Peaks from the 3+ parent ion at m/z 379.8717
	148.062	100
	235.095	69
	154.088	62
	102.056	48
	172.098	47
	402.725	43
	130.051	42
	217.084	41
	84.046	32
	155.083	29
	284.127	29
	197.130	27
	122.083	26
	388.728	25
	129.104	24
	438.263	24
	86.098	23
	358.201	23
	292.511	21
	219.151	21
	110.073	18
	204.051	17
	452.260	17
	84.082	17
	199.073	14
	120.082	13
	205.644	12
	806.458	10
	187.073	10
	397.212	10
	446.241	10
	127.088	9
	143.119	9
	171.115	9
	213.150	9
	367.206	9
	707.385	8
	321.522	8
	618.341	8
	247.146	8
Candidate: PGELAKHAVSE, probability 0.99
PTMs: none
Chemical formula: C49H80N14O17
Monoisotopic mass: 1136.5826 Da
Backbone bonds with an ion: 7 of 10
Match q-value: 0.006
Measured neutral mass: 1136.593 Da
Stretches of unproven order: P1-G2, A5-H7
Annotation: y1 148.062, y2 235.095, b2 155.083, b3 284.127, b4 397.212, b7^2 367.206, b8^2 402.725, b9^2 452.260, y1-H2O 130.051, y2-H2O 217.084, b7-H2O^2 358.201, a2 127.088, int. AV-CO 143.119, int. AV 171.115, int. GE 187.073, imm E-H2O 84.046, imm K-NH3 84.082, imm L/I 86.098, imm E 102.056, imm H 110.073

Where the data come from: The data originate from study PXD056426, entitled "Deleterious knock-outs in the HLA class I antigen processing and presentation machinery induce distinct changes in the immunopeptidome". organism=Homo sapiens. Sample conditions: strain: HAP1; material: cultured cells; extract: HLA class I immunopeptides (W6/32 immunoprecipitation). Measurement was carried out with no protease digestion. Tandem mass spectra were obtained on Q Exactive HF by means of HCD fragmentation.